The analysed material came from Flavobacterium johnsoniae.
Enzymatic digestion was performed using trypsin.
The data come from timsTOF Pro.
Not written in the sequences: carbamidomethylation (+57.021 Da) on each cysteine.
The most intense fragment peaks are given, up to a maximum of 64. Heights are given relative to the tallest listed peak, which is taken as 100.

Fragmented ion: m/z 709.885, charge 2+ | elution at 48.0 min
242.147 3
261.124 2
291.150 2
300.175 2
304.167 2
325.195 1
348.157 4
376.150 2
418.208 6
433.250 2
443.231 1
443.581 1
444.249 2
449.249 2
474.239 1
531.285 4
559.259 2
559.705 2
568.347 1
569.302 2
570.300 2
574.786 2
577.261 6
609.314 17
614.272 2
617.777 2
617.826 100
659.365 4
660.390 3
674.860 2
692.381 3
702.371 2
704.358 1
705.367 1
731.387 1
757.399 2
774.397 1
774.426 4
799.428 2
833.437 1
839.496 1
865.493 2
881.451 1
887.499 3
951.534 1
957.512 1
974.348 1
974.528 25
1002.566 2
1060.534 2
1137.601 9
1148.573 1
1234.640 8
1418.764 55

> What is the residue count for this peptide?
It contains 12 residues.

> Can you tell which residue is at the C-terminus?
R, that is, arginine.

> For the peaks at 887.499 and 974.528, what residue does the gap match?
Spacing 87.029 -> serine (S), residue mass 87.032.

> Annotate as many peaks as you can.
y3	418.208
y4	531.285
y6	774.397
y7	887.499
y7^2+	444.249
y8	974.528
y9	1137.601
y9^2+	569.302
y10	1234.640
y10^2+	617.826
y8-NH3	957.512
y10-NH3^2+	609.314
precursor	1418.764
int(PY)	261.124
int(PYS)	348.157
int(PYSIDK)	704.358

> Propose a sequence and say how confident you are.
AIPYSIDKLQDR
Probability: 0.99

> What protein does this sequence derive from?
Large ribosomal subunit assembly factor BipA (bipA, A0A1M5JGF5), residues 492 to 503.